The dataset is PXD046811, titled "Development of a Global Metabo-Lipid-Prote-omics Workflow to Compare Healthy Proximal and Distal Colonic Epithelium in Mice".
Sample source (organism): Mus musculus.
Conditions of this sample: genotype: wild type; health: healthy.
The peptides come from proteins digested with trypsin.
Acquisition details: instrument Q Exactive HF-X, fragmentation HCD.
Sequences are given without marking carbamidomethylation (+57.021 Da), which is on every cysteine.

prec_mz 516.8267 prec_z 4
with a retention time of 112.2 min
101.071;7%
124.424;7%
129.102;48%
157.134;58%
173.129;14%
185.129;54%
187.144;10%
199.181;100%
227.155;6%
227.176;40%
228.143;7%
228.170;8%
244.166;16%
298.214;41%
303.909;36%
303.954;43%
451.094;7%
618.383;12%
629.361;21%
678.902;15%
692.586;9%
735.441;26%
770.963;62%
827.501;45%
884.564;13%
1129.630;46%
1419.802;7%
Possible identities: {"LLALLALVKPEVWTLKEK": "firm, 99%"}
Modified residues: none | Formula: C100H170N22O24 | Calculated monoisotopic mass: 2063.2758 Da | Share of listed intensity explained: 76% | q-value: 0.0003 | Protein: Proteasome activator complex subunit 2 (Psme2, P97372) | Residues: 100-117 | Measured neutral mass: 2063.278 Da | Order taken from the database: P10-W13, T14-K18
Ions assigned:
618.383 → y5
1129.630 → y9
629.361 → y10(2+) +K
678.902 → y11(2+) +V
735.441 → y12(2+) +L
770.963 → y13(2+) +A
827.501 → y14(2+) +L
227.176 → b2 +LL
298.214 → b3 +A
129.102 → y1-H2O
199.181 → a2
157.134 → LA-CO internal
185.129 → LA internal
228.170 → VK internal